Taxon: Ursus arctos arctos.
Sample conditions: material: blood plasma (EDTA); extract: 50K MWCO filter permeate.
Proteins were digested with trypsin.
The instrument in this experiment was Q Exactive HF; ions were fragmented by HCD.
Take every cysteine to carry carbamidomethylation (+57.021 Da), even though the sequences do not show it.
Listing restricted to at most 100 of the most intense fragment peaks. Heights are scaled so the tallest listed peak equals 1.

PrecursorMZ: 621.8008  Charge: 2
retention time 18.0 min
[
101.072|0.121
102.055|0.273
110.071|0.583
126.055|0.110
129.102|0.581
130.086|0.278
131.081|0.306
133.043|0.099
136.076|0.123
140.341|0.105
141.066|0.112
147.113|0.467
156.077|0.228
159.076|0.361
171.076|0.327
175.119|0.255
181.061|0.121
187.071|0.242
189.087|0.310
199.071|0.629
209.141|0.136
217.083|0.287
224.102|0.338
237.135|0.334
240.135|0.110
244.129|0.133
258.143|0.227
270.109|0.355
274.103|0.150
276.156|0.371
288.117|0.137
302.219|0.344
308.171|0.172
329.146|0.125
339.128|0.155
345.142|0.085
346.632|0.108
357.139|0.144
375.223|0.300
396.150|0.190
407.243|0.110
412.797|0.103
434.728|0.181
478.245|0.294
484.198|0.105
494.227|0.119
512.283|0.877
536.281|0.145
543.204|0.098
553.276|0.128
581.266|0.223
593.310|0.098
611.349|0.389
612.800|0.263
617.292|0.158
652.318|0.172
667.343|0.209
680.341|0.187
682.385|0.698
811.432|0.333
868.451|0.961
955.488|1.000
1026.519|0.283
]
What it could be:
  ESASGEAVHVEK, probability 99%
Modified residues: none
Molecular formula: C51H83N15O21
Calculated mass: 1241.5888 Da
Explained intensity: 72%
Termini: one end was not made by the enzyme
Order taken from the database: E1-S2
Peak identities: 102.055 -> a1, 110.071 -> imm(H), 129.102 -> y1-H2O, 130.086 -> y1-NH3, 131.081 -> int. SA-CO, 141.066 -> int. SA-H2O, 147.113 -> y1, 159.076 -> int. SA, 187.071 -> int. GE, 189.087 -> a2, 199.071 -> b2-H2O, 209.141 -> int. VH-CO, 217.083 -> b2, 237.135 -> int. VH, 258.143 -> y2-H2O, 270.109 -> b3-H2O, 274.103 -> int. SGE, 276.156 -> y2, 288.117 -> b3, 308.171 -> int. AVH, 345.142 -> int. ASGE, 357.139 -> b4-H2O, 375.223 -> y3, 434.728 -> y8 2+, 478.245 -> y9 2+, 512.283 -> y4, 543.204 -> b6-H2O, 611.349 -> y5, 612.800 -> prec-H2O 2+, 682.385 -> y6, 811.432 -> y7, 868.451 -> y8, 955.488 -> y9, 1026.519 -> y10